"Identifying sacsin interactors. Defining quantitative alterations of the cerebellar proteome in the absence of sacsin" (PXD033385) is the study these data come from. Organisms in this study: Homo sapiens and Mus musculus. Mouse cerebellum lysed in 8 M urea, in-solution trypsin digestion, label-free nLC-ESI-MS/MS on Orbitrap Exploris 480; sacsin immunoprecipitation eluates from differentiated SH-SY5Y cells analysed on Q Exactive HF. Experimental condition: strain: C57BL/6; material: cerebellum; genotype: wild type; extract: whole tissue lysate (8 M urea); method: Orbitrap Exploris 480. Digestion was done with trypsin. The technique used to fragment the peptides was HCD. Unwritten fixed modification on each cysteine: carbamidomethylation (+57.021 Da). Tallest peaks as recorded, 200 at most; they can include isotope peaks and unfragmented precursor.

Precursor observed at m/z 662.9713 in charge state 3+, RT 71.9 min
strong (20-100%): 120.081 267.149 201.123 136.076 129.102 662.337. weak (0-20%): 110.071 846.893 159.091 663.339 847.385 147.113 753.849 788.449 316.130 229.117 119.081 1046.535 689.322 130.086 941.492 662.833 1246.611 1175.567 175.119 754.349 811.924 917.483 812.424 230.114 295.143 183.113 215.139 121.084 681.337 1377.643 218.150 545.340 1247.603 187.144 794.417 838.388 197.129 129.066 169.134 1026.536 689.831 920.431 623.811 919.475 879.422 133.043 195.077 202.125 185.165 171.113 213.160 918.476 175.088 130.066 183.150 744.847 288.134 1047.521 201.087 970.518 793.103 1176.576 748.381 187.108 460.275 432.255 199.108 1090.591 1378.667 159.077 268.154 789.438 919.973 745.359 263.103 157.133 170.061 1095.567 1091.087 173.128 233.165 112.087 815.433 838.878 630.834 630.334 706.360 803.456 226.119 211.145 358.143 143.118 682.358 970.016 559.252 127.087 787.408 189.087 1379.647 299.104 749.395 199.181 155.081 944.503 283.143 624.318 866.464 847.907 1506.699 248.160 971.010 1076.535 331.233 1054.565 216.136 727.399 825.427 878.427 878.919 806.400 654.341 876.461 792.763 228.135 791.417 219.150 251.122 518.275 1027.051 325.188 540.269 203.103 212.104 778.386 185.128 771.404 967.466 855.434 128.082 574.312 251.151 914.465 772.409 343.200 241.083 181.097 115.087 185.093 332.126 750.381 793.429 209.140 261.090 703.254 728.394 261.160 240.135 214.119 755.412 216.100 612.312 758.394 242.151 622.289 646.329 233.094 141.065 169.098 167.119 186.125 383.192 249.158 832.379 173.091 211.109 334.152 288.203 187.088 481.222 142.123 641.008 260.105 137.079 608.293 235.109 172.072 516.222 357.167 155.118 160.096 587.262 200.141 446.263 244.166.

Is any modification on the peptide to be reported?
None to report.

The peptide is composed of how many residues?
The peptide is 15 residues long.

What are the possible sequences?
1) FFWEMAEEEGWIREK	99%

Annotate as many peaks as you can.
y1+ 147.113 | y3+ 432.255 | y4+ 545.340 | y6+ 788.449 | y7+ 917.483 | y8+ 1046.535 | y9+ 1175.567 | y10+ 1246.611 | y10++ 623.811 | y11+ 1377.643 | y11++ 689.322 | y12+ 1506.699 | y12++ 753.849 | y13++ 846.893 | y14++ 920.431 | b2+ 295.143 | b3+ 481.222 | y1-H2O+ 129.102 | y1-NH3+ 130.086 | y2-NH3++ 130.066 | y6-NH3+ 771.404 | y12-H2O++ 744.847 | y13-NH3++ 838.388 | a2+ 267.149 | int(AE-CO) 173.091 | int(AE) 201.087 | int(EM-CO) 233.094 | int(EM) 261.090 | int(WE-CO) 288.134 | int(WE) 316.130 | int(EMA) 332.126 | int(FW) 334.152 | imm. R-NH3 112.087 | imm. F 120.081 | imm. W 159.091 | imm. F iso1 121.084 | imm. W iso1 160.096 | a2+ iso1 268.154 | y10++ iso1 624.318 | y12++ iso1 754.349 | y6-NH3+ iso1 772.409 | y9+ iso1 1176.576

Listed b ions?
b2 and b3.

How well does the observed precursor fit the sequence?
Calculated m/z 662.9733 implies an error of -3.1 ppm.

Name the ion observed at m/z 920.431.
The ion at m/z 920.431 is y14++, corresponding to the last 14 residues (FWEMAEEEGWIREK), charge 2+.

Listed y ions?
y1, y3, y4, y6, y7, y8, y9, y10, y11, y12, y13 and y14.